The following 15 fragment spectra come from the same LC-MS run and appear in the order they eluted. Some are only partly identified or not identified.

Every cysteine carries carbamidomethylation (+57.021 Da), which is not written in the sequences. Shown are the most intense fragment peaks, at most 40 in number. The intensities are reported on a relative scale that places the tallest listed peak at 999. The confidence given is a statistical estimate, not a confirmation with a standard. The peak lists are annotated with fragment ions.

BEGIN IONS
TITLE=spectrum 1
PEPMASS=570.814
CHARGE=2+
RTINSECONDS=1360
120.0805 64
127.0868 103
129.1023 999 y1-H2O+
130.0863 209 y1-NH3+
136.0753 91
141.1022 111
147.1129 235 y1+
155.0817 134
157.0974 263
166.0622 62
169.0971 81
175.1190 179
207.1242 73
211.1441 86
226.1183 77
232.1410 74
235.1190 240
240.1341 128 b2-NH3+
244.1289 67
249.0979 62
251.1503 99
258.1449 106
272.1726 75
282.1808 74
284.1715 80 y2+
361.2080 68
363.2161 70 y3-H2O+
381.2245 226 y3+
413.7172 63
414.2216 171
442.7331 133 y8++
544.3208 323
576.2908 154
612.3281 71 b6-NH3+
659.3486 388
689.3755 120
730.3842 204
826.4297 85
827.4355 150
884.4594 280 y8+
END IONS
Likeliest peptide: KQLASTMPHK (0.80)

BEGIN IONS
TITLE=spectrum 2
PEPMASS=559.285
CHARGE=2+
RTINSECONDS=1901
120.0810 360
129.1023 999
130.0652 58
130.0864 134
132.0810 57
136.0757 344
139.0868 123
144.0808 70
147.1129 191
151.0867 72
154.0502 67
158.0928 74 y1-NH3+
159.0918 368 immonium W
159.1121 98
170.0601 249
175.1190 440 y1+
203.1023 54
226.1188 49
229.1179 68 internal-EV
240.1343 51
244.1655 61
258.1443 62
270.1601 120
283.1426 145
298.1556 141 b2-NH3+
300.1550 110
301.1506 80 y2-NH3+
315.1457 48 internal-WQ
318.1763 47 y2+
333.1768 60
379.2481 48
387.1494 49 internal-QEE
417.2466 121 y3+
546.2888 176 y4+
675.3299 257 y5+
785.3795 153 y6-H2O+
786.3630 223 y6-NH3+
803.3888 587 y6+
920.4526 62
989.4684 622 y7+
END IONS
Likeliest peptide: KWQEEVE[Methyl]R (0.90)
Monoisotopic mass: 1116.5564 Da
Intensity explained: 49%
Bond coverage: 7 of 7

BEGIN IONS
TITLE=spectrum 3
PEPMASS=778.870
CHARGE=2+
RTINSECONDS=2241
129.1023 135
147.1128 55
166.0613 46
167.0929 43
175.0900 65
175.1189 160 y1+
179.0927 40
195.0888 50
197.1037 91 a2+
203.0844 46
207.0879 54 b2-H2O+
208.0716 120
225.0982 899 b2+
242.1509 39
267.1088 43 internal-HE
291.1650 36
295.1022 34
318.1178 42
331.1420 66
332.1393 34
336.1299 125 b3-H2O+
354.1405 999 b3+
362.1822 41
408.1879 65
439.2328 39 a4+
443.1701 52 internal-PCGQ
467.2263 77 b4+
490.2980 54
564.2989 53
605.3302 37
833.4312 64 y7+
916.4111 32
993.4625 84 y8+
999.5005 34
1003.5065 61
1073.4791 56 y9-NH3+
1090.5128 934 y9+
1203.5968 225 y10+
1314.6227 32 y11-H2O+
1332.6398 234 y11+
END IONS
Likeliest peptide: SHELPCGQTQMIR (0.99)
Monoisotopic mass: 1555.7235 Da
Intensity explained: 77%
Bond coverage: 6 of 12

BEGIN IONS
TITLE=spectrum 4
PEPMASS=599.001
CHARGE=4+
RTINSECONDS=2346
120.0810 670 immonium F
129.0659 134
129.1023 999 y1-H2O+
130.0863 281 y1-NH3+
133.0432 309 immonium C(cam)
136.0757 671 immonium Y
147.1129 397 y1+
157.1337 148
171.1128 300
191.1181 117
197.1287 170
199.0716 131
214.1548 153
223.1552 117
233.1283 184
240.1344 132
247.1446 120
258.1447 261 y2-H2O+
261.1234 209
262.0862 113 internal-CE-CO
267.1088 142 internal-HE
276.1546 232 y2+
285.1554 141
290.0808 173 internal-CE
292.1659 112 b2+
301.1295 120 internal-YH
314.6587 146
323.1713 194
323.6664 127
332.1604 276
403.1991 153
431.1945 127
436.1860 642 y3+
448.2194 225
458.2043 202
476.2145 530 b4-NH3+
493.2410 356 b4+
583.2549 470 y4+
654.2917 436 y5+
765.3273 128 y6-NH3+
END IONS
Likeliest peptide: KYSNPTN[Deamidated]CYHEESQAFCEK (0.65); else KYSNPTNCYHEESQ[Deamidated]AFCEK (0.05)

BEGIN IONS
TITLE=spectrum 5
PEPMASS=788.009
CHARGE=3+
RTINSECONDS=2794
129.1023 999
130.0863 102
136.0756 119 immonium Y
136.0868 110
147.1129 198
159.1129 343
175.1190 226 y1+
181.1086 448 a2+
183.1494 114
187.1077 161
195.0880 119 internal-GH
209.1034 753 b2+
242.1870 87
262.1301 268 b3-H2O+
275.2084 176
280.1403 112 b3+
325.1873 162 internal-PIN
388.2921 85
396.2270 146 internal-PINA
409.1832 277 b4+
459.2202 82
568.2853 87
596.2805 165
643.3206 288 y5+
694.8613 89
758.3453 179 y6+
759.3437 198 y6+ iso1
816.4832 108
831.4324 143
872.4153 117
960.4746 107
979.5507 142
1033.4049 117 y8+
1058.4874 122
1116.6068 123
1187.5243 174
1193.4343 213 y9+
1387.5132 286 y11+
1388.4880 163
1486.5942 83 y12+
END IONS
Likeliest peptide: HAAEPINAAVGHCCDDSYAFR with an M+1 precursor (0.95)
Monoisotopic mass: 2360.0062 Da
Intensity explained: 50%
Bond coverage: 10 of 20

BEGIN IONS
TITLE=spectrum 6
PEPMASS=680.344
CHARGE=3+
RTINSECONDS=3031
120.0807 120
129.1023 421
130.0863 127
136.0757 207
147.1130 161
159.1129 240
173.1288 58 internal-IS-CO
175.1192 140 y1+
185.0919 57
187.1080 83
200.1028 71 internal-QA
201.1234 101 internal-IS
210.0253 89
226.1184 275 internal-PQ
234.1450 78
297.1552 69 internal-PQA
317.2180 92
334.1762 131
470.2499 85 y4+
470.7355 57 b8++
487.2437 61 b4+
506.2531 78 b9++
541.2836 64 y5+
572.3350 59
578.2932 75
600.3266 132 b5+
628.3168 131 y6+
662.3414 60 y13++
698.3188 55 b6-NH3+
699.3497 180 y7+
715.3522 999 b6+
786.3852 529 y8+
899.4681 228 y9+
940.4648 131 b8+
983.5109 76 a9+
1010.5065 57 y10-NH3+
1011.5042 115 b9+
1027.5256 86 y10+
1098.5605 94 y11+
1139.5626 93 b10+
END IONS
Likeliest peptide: RGSWLDPQAQISASAHASR with an M+1 precursor (0.99)
Monoisotopic mass: 2037.0140 Da
Intensity explained: 67%
Bond coverage: 12 of 18

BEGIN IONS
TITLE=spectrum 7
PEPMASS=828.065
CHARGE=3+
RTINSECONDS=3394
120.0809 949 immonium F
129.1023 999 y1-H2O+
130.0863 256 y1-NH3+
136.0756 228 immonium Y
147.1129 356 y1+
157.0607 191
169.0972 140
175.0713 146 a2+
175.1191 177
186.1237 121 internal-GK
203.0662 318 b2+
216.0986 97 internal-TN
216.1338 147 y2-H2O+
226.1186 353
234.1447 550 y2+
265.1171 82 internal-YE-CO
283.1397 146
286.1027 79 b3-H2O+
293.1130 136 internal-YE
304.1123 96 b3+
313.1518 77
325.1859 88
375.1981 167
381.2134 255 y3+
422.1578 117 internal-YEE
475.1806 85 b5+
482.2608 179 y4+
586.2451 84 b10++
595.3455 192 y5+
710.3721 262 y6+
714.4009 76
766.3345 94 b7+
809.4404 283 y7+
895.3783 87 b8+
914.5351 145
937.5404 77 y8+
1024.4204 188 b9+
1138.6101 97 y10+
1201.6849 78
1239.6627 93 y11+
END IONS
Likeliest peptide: SDTNGKYEEFATSNKVDLTFSK with an M+1 precursor (0.99)
Monoisotopic mass: 2480.1707 Da
Intensity explained: 80%
Bond coverage: 17 of 21

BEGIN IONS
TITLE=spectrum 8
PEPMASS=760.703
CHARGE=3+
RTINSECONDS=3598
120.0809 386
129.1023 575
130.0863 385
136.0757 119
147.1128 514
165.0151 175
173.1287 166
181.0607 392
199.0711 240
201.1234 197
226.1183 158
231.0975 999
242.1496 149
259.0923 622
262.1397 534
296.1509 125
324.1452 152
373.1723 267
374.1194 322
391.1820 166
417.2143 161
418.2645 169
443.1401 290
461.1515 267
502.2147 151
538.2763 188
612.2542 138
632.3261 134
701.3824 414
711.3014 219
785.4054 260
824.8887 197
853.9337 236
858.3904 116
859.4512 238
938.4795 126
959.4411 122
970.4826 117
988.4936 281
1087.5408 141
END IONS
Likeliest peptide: no reliable match

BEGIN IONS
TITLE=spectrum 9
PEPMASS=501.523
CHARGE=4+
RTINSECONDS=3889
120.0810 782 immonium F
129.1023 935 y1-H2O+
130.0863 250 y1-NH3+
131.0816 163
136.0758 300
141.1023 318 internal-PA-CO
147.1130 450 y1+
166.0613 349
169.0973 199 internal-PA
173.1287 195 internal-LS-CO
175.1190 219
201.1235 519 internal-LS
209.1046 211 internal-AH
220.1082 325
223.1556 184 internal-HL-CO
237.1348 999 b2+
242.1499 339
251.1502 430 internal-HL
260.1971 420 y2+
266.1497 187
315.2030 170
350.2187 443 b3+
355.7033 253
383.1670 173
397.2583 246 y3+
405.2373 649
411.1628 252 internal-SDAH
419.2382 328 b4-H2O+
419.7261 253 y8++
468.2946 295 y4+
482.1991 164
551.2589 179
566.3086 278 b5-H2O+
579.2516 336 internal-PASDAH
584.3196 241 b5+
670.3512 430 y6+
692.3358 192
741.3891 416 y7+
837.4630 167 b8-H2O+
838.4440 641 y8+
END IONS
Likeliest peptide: VHLSFLSAQS[Dehydrated]LPASDAHLK (0.45); else VHLSFLS[Dehydrated]AQSLPASDAHLK (0.30); else VHLS[Dehydrated]FLSAQSLPASDAHLK (0.10)

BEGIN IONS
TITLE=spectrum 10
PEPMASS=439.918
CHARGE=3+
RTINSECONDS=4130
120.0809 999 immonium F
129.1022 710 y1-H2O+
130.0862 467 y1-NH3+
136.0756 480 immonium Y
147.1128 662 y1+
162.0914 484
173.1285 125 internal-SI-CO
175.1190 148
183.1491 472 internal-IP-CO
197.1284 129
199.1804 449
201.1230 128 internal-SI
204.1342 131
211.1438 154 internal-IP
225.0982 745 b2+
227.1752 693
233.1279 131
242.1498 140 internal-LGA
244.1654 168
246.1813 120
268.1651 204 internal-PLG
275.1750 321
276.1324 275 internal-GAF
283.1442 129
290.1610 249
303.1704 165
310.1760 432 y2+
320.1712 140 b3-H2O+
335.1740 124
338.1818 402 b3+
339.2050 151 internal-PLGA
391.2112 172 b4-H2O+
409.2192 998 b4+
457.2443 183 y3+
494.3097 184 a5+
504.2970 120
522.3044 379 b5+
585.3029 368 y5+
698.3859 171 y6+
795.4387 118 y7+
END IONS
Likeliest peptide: HSIAIPLGAFYK with an M+1 precursor (0.99)
Monoisotopic mass: 1315.7289 Da
Intensity explained: 72%
Bond coverage: 9 of 11

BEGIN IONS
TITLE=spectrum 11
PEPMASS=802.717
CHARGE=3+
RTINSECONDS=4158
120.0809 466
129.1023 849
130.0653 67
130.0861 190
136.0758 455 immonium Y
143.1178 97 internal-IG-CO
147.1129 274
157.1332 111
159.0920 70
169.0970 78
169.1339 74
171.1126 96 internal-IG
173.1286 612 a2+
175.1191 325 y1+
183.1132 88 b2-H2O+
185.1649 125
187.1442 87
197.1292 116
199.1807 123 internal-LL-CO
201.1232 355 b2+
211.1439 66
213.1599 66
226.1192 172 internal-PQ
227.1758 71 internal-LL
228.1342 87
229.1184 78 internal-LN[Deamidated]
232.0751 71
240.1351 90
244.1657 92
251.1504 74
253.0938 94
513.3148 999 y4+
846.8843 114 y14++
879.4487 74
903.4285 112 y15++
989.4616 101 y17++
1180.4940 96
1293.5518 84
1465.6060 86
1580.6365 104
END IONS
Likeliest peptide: SLLN[Deamidated]GDIGECRDNAYVDPQLR (0.80)

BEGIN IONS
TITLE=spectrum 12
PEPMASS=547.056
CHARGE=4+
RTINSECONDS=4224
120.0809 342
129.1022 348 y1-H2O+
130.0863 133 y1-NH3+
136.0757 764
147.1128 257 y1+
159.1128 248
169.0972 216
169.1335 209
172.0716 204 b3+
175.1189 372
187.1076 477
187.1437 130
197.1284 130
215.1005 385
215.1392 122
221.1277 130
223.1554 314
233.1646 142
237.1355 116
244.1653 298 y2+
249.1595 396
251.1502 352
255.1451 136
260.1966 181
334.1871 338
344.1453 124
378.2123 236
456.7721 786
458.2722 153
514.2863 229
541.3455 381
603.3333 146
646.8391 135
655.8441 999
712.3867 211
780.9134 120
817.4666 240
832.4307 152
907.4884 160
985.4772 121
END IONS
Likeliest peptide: GGGALLGDRWILTAAHTIHPK with an M+1 precursor (0.25)

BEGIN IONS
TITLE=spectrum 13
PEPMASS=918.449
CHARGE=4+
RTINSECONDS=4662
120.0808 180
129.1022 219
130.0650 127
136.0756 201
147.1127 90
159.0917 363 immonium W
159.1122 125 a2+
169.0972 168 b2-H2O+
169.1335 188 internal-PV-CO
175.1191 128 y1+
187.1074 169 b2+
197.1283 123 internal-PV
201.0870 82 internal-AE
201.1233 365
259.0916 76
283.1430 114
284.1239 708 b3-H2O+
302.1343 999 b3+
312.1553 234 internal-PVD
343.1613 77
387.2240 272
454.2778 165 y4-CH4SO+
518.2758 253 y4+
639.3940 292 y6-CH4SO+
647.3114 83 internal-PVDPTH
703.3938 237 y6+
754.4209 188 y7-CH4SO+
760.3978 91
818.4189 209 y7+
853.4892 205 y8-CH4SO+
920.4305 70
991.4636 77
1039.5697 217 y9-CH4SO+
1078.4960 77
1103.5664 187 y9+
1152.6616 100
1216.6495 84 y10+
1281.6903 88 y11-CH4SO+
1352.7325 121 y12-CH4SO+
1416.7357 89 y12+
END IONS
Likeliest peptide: VSDIPVDPTHLCASWESSTGIAELWVDGKPM[Oxidation]VR with an M+2 precursor (0.90)
Monoisotopic mass: 3667.7651 Da
Intensity explained: 73%
Bond coverage: 9 of 32

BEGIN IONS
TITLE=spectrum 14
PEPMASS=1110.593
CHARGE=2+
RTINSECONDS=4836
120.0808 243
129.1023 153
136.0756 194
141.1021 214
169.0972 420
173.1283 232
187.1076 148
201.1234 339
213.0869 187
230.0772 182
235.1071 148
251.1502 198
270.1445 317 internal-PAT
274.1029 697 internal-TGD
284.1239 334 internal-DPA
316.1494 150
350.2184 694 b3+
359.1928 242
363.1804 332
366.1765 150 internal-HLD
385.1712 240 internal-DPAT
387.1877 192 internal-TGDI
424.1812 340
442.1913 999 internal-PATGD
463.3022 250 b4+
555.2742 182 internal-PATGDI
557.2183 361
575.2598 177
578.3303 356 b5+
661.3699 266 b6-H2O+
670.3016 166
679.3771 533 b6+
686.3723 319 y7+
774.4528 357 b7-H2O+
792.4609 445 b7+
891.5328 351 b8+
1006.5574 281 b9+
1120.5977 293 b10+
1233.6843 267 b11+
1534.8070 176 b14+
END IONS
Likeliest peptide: VIHLDTLVDNLSVDPATGDIL (0.99)
Monoisotopic mass: 2219.1685 Da
Intensity explained: 63%
Bond coverage: 10 of 20

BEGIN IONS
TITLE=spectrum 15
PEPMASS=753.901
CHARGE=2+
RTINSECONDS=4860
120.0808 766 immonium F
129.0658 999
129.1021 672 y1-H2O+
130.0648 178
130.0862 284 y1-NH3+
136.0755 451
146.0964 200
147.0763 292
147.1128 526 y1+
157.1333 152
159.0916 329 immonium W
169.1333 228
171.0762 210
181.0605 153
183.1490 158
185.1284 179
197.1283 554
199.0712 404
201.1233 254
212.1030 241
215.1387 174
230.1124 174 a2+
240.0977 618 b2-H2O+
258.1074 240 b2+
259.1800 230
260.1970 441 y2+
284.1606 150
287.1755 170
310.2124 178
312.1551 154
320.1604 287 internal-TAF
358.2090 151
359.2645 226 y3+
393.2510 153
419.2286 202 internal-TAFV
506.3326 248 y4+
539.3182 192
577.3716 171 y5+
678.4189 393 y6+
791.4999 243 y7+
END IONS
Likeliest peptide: [Acetyl]-SQGNTWLTAFVLK (0.90)
Monoisotopic mass: 1505.7878 Da
Intensity explained: 48%
Bond coverage: 8 of 12

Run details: Protease used: trypsin. MS used: Q Exactive.